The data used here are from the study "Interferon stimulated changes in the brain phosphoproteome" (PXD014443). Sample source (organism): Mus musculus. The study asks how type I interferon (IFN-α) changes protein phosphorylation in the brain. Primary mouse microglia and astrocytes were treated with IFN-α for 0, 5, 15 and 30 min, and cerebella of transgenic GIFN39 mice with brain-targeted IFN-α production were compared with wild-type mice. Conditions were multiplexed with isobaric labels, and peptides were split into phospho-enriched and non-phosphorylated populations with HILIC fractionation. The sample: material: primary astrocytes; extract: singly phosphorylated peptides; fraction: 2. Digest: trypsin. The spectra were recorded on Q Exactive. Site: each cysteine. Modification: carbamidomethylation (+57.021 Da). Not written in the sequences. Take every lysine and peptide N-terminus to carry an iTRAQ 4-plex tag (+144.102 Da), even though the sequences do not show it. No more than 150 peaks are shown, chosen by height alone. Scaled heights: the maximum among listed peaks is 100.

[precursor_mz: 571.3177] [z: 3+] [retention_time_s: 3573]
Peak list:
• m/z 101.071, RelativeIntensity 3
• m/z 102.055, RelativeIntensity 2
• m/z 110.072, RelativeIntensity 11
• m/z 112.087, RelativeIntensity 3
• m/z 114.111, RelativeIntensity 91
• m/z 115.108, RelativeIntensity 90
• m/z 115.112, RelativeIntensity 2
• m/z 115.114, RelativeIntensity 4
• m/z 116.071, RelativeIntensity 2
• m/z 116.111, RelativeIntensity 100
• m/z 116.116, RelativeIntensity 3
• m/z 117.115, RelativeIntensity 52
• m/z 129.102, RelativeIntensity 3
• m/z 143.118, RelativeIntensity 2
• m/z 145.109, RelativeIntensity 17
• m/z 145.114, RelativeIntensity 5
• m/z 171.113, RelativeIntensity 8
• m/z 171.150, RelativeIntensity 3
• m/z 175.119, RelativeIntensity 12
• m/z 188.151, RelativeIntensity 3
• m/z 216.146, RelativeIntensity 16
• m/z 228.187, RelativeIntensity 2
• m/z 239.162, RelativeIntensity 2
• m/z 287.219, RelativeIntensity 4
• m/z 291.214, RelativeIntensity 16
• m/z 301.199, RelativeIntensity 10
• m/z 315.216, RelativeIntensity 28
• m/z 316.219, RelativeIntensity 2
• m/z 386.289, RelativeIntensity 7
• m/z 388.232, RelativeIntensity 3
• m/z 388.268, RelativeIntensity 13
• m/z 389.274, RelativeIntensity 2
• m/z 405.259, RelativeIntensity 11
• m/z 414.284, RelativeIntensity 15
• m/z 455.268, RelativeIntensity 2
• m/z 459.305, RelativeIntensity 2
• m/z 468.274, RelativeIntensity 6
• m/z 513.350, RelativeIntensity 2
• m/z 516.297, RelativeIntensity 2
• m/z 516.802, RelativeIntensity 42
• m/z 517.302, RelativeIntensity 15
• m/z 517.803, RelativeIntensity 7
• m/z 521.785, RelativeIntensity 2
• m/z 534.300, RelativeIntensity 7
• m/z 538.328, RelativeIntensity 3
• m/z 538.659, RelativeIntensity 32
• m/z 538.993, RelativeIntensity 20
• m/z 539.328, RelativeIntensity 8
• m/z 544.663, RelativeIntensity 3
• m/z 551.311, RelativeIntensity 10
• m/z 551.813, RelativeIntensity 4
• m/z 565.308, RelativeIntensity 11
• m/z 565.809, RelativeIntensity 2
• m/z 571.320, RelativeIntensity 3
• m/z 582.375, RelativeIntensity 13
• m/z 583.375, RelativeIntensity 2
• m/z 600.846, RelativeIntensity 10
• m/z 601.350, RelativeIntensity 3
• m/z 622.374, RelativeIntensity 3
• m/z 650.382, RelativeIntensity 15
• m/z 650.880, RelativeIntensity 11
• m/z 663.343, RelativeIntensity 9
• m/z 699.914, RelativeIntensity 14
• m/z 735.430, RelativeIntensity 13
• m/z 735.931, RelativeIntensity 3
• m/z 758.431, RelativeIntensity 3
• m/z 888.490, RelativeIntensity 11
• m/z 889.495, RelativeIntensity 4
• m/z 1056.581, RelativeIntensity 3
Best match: AVVVS(ph)PKEENK
Confidence: firm
Molecular formula: C64[13C]9H127N17[15N]3O24P
Monoisotopic mass: 1710.9283 Da
Precursor error: +1.7 ppm
Intensity explained: 84%
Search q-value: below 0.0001
Protein: Cyclin-K (Ccnk, O88874)
Measured neutral mass: 1710.931 Da
Stretches of unproven order: none
Interpreted peaks: 102.055 (immonium E), 114.111 (tag reporter), 115.108 (tag reporter), 115.112 (tag reporter), 115.114 (tag reporter), 116.111 (tag reporter), 116.116 (tag reporter), 117.115 (tag reporter), 145.109 (intact tag), 188.151 (a1), 216.146 (b1), 287.219 (a2), 291.214 (y1), 315.216 (b2), 316.219 (b2 13C), 386.289 (a3), 388.232 (y2-NH3), 405.259 (y2), 414.284 (b3), 468.274 (y5^2+), 513.350 (b4), 516.297 (y3-H2O), 516.802 (y6^2+), 517.302 (y6^2+ 13C), 517.803 (y6^2+ 13C2), 534.300 (y3), 538.659 (precursor-H3PO4^3+), 538.993 (precursor-H3PO4^3+ 13C), 539.328 (precursor-H3PO4^3+ 13C2), 551.311 (y7-H3PO4^2+), 551.813 (y7-H3PO4^2+ 13C), 565.308 (precursor-H2O^3+), 571.320 (precursor^3+), 582.375 (b5-H3PO4), 583.375 (b5-H3PO4 13C), 600.846 (y8-H3PO4^2+), 601.350 (y8-H3PO4^2+ 13C), 650.382 (y9-H3PO4^2+), 650.880 (y9-H3PO4^2+ 13C), 663.343 (y4), 699.914 (y10-H3PO4^2+)